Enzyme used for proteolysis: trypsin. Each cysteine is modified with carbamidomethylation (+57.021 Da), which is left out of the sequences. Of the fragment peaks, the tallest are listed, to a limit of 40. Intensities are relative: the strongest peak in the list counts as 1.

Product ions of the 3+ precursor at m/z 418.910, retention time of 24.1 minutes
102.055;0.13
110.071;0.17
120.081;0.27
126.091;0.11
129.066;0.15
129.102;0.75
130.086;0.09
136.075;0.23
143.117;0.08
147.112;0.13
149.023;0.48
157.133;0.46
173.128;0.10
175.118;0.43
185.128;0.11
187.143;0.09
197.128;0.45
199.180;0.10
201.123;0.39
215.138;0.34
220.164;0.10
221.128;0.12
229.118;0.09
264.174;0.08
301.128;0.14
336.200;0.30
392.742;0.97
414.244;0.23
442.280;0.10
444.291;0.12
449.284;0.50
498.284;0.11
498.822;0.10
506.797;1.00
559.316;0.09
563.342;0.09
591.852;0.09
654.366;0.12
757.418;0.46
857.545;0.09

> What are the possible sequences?
ELDLLTRPAAR - 99%

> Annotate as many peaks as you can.
102.055 → a_1
175.118 → y_1
201.123 → internal-LD-CO
215.138 → a_2
229.118 → internal-LD
336.200 → y_6++
392.742 → y_7++
414.244 → y_4
449.284 → y_8++
498.284 → y_9-NH3++
506.797 → y_9++
563.342 → y_10++
654.366 → y_6-NH3